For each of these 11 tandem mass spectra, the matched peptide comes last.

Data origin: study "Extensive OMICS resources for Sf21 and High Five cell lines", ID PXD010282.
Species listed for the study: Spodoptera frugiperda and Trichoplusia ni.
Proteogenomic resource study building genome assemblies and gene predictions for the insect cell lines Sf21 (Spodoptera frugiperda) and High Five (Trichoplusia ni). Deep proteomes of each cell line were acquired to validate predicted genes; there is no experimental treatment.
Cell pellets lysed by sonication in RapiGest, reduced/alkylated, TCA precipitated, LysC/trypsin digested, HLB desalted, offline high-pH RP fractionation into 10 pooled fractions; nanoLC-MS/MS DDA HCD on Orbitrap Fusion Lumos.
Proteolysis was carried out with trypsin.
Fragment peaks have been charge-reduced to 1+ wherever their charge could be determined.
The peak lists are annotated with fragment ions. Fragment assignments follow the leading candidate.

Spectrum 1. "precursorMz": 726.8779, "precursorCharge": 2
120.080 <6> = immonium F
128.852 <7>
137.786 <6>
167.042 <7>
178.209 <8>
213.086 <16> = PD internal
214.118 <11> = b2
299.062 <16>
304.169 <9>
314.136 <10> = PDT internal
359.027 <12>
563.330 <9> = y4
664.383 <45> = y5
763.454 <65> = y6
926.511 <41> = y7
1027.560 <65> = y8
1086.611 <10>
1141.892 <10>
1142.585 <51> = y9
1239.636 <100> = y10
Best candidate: VNPDTYVTQIFR, confident
Molecular formula: C66H101N17O20
Precursor error: +0.3 ppm
Share of listed intensity explained: 83%

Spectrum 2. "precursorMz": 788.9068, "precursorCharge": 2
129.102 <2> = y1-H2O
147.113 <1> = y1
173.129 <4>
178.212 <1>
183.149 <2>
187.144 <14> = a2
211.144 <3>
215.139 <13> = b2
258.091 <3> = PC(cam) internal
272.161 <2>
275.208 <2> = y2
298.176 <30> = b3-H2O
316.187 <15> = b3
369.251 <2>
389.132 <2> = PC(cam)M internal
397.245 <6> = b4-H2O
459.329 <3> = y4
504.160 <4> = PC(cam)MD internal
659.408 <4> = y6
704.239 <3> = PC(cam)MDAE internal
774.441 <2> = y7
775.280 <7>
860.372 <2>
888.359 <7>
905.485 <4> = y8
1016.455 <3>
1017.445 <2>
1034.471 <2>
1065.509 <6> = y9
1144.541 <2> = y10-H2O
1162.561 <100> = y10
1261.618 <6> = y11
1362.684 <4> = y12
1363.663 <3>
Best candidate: TLTVPC(cam)MDAEALKK, confident
Molecular formula: C67H117N17O22S2
Precursor error: -0.6 ppm
Share of listed intensity explained: 85%
Protein: Large ribosomal subunit protein uL1 (LOC113492909, A0A7E5VDT0)
Protein's organism: Trichoplusia ni

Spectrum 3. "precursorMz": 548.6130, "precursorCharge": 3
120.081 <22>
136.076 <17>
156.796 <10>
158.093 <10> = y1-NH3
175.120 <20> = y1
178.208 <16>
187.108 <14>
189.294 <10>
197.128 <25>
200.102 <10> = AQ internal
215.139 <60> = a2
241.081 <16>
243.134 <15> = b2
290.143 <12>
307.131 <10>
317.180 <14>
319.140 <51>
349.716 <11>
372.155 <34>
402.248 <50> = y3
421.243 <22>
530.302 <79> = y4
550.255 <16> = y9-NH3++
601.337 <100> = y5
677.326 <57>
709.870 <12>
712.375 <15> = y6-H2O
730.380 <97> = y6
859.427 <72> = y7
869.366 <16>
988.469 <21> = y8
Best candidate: ELLTAQEEEAQNLR, confident
Molecular formula: C68H114N20O27
Precursor error: +0.6 ppm
Share of listed intensity explained: 61%

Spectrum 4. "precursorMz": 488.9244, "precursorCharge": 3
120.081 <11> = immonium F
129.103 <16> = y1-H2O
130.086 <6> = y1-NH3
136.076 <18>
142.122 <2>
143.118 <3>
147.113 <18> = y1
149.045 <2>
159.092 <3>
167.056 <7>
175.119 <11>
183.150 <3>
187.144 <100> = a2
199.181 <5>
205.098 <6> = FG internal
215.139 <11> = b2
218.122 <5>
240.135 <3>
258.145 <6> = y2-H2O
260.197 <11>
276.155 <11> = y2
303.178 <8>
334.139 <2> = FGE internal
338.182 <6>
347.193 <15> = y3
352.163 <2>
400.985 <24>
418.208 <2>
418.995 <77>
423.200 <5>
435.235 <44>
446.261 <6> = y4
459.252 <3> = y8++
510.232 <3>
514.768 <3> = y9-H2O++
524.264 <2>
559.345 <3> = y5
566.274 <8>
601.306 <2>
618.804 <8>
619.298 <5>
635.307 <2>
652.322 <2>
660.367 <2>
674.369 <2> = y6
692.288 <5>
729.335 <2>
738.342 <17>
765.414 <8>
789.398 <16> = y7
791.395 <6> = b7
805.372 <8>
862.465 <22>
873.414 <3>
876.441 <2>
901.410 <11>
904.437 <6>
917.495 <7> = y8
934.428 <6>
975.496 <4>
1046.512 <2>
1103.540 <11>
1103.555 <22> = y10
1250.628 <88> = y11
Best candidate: TIFGEKDDLVAEK, confident
Molecular formula: C65H105N15O23
Precursor error: +0.4 ppm
Share of listed intensity explained: 48%

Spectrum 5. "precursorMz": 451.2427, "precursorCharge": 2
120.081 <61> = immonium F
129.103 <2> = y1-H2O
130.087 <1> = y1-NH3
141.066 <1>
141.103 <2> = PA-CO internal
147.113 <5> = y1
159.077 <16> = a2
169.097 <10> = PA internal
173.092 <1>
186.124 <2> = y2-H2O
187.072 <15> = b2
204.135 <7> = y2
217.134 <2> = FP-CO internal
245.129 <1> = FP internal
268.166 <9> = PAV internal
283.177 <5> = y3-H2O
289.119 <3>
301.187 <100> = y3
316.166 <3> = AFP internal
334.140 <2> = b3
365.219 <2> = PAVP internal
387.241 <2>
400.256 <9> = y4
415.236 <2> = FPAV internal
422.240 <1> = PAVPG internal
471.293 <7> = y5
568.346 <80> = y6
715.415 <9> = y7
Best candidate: DAFPAVPGK, confident
Molecular formula: C42H64N10O12
Precursor error: +0.4 ppm
Share of listed intensity explained: 98%
Protein: Protein 4.1 homolog isoform X1 (LOC113494423, A0A7E5VJS5)
Protein's organism: Trichoplusia ni

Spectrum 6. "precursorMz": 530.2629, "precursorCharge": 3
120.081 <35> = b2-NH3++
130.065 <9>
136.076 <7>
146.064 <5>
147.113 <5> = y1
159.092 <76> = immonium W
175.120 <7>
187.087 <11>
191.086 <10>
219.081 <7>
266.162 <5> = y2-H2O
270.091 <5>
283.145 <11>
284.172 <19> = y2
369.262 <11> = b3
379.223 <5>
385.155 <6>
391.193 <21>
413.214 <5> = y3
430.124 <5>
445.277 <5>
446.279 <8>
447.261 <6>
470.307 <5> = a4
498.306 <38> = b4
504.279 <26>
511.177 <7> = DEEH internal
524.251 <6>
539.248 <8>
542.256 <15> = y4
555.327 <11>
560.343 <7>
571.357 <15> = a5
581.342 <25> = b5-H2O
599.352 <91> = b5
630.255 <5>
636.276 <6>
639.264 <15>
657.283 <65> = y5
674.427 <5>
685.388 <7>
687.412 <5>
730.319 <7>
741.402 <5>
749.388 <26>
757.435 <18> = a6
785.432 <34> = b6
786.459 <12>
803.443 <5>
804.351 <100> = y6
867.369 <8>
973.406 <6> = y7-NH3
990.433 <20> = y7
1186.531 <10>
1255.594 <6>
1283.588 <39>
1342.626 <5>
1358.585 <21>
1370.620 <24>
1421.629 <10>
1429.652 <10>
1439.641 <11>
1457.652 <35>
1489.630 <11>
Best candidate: RVIETWFDEEHK, confident
Molecular formula: C72H105N19O22
Precursor error: -0.8 ppm
Share of listed intensity explained: 55%

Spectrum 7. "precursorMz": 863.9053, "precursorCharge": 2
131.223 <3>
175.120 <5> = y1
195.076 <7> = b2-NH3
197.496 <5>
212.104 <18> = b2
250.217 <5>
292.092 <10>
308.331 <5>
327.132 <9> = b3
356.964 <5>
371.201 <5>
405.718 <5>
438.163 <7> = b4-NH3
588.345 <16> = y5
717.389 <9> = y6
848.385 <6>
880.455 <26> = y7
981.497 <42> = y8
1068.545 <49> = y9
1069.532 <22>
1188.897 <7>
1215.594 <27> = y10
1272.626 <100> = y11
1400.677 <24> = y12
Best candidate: NPDQGFSTYEQATIR, confident
Molecular formula: C74H111N21O27
Precursor error: +0.1 ppm
Share of listed intensity explained: 81%
Protein: Pre-mRNA-splicing factor SYF2 (LOC113497320, A0A7E5VWH1)
Protein's organism: Trichoplusia ni

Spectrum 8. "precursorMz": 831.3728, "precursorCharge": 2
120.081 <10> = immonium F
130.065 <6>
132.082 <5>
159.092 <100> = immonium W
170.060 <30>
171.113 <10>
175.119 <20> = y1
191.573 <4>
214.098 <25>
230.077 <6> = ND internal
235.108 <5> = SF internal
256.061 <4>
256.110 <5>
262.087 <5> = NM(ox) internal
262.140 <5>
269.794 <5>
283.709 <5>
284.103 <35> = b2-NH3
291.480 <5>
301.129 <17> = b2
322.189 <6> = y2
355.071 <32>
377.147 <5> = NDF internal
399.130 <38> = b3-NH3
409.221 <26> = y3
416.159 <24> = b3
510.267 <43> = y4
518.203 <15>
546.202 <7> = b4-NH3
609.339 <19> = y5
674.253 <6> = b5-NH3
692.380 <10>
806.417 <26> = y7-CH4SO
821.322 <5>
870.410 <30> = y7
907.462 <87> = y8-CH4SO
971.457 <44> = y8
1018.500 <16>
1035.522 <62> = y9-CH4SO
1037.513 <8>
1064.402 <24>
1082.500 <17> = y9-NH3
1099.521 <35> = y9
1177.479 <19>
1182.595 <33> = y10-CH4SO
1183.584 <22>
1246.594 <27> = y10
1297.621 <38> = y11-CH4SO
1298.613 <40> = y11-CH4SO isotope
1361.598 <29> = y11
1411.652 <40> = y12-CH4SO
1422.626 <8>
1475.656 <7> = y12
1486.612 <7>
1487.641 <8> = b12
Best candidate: WNDFQTNM(ox)VTSFR, confident
Molecular formula: C73H104N20O23S
Precursor error: +0.4 ppm
Share of listed intensity explained: 77%

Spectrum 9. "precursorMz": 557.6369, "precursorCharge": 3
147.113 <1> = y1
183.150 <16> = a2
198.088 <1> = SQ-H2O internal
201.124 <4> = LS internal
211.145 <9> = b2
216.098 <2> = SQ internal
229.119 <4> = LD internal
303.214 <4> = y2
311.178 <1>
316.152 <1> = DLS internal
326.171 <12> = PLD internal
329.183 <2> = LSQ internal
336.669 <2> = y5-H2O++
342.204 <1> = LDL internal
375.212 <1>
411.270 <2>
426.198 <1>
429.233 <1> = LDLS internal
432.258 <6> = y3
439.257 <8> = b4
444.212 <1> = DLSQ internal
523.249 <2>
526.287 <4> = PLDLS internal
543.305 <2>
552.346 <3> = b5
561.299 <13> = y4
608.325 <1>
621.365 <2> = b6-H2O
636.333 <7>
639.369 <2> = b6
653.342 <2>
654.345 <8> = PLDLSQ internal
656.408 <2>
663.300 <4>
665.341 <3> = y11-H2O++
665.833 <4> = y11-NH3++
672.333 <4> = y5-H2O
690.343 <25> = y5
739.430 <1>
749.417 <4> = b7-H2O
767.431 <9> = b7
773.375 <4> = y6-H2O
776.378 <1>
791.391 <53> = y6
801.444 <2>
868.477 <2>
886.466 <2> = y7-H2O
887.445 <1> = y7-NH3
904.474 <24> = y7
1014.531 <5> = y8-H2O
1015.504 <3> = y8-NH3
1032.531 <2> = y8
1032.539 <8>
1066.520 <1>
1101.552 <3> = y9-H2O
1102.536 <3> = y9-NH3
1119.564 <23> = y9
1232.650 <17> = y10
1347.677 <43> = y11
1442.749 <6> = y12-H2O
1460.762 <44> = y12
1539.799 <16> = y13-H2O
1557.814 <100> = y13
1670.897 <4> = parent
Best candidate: LPLDLSQLTEEERK, confident
Molecular formula: C72H123N19O26
Precursor error: +0.1 ppm
Share of listed intensity explained: 93%
Protein: 39S ribosomal protein L55, mitochondrial (LOC113495483, A0A7E5VP50)
Protein's organism: Trichoplusia ni

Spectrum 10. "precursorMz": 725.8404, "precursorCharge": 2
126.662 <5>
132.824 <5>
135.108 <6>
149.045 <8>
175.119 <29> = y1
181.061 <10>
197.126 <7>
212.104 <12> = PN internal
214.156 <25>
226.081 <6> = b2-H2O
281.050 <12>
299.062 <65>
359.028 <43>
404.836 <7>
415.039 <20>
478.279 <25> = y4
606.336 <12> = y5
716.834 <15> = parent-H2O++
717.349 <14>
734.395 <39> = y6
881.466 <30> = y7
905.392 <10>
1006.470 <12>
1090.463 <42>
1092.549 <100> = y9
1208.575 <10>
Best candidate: QDDPNFQQGFVR, confident
Molecular formula: C63H91N19O21
Precursor error: +1.8 ppm
Share of listed intensity explained: 47%
Protein: protein-tyrosine-phosphatase (LOC113502708, A0A7E5WJ44)
Protein's organism: Trichoplusia ni

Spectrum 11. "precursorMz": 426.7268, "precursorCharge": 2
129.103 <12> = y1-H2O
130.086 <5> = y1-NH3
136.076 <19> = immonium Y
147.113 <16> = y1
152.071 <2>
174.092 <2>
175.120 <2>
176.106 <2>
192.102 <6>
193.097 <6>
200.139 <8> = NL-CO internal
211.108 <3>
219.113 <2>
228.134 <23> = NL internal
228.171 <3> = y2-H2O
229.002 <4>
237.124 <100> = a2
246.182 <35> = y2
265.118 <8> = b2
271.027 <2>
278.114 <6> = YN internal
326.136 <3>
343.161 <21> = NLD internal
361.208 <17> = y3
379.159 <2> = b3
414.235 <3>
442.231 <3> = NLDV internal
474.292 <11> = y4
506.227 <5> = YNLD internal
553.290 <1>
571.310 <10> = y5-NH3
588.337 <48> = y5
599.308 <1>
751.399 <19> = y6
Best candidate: TYNLDVK, confident
Molecular formula: C38H61N9O13
Precursor error: +0.2 ppm
Share of listed intensity explained: 90%
Protein: procollagen-proline 4-dioxygenase (LOC113497383, A0A7E5VX81)
Protein's organism: Trichoplusia ni